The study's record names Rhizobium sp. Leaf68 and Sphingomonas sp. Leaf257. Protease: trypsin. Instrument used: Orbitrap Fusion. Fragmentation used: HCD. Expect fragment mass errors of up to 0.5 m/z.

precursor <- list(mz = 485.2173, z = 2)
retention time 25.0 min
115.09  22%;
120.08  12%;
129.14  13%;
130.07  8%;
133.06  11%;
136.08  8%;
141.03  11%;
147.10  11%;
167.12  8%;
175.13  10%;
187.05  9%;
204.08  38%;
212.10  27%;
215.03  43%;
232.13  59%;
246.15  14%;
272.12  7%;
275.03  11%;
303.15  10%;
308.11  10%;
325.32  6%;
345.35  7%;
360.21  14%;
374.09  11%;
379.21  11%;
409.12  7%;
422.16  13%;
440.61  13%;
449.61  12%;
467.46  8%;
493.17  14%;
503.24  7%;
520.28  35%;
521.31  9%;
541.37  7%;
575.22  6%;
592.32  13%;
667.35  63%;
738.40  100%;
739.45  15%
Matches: {"AC(+57.02)AFC(+57.02)NVK": "99%"}
Mass error: -0.8 ppm
Explained intensity: 61%
From protein: Lipoyl synthase (lipA, A0A7Y7QU98)
Residues whose order the peaks leave open: A1-C2
Ion assignments: 120.08 F immonium | 129.14 y1-18 | 147.10 y1 | 204.08 a2 | 232.13 b2 | 246.15 y2 | 275.03 a3 | 303.15 b3 | 360.21 y3 | 422.16 a4 | 503.24 y4-17 | 520.28 y4 | 521.31 y4 13C | 592.32 b5-18 | 667.35 y5 | 738.40 y6 | 739.45 y6 13C